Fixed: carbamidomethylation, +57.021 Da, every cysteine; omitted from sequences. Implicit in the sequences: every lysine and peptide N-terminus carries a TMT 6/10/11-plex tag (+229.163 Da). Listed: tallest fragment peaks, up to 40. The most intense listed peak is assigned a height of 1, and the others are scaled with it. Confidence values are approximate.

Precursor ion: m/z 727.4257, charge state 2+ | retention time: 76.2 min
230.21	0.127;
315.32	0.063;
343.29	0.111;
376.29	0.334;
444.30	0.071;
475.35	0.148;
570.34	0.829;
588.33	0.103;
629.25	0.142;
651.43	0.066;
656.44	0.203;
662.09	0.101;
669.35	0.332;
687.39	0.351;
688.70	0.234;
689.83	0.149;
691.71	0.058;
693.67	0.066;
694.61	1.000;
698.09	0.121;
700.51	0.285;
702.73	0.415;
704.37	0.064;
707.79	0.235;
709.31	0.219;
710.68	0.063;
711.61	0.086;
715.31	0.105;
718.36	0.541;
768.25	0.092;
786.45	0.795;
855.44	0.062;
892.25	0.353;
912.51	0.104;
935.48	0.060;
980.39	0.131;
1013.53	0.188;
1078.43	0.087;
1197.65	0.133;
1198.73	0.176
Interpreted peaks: 376.29 = y1 +K | 475.35 = y2 +V | 588.33 = y3 +L | 786.45 = y5 +PT | 343.29 = b1 +I | 444.30 = b2 +T | 855.44 = y6-H3PO4 | 935.48 = y6-H2O | 912.51 = y7-H3PO4 | 1013.53 = y8-H3PO4 | 570.34 = b4-H3PO4 | 315.32 = a1 | 718.36 = prec-H2O^2+
Best candidate: ITGS(ph)PTLVK
Confidence: 99%
Modifications: phosphorylation on S4; Formula: C57[13C]8H115N12[15N]2O20P; Calculated monoisotopic mass: 1452.8359 Da; Precursor mass error: +0.7 ppm; Share of listed intensity explained: 39%; Cleavages seen: 6 of 8; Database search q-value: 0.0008; Organism: Homo sapiens; Order not shown by the fragments: G3-S4, P5-T6

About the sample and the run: The analysed material came from Homo sapiens. Conditions of this sample: strain: HEK293T; material: cells; extract: phosphopeptide enrichment (Fe-NTA); fraction: 1. Peptides were produced with trypsin as the protease. The peptide ions were fragmented by CID; the mass spectrometer was Orbitrap Fusion Lumos. Fragment tolerance: 0.5 m/z.